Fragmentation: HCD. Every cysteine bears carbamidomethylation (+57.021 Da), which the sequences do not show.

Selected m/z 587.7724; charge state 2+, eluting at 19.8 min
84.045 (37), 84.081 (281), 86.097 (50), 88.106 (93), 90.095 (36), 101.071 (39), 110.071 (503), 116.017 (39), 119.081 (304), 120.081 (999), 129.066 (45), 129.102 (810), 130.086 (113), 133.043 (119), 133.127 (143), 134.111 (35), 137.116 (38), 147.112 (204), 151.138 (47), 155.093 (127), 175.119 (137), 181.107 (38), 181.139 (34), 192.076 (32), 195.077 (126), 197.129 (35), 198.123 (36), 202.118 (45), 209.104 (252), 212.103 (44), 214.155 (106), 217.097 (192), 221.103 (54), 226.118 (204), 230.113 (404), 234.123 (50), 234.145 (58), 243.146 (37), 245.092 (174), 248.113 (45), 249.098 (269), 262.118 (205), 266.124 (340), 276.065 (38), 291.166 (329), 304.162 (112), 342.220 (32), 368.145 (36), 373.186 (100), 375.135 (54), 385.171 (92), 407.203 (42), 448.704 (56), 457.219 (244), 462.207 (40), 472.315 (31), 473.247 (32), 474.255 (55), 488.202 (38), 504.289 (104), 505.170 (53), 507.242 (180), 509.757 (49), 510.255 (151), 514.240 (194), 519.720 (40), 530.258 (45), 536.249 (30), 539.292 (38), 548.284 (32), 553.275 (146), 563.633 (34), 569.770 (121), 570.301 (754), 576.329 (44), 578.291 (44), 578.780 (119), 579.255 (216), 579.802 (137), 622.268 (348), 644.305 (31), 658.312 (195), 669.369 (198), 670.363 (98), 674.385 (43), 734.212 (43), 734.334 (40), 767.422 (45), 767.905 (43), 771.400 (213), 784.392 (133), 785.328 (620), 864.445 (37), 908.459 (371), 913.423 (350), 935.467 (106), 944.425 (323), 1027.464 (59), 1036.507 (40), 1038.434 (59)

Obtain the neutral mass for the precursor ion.
The neutral mass is 1173.530 Da, from (m/z − 1.00728) × 2.

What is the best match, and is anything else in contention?
FNKYDTDGSK, almost certain, 99%

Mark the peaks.
F immonium = 120.081, y1-H2O = 129.102, y7 = 785.328, y8 = 913.423, y6 = 622.268, y3 = 291.166, K-NH3 immonium = 84.081, y8++ = 457.219, p-NH3++ = 579.255, b2 = 262.118, y1 = 147.112, y9++ = 514.240, y5 = 507.242, b2-NH3 = 245.092, b4 = 553.275, y1-NH3 = 130.086, b3-NH3 = 373.186, y9 = 1027.464, y2 = 234.145, y8-NH3++ = 448.704, a2 = 234.123, b4-NH3 = 536.249

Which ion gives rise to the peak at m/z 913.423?
That's y8 at m/z 913.423, in other words the last 8 residues (KYDTDGSK), charge 1+.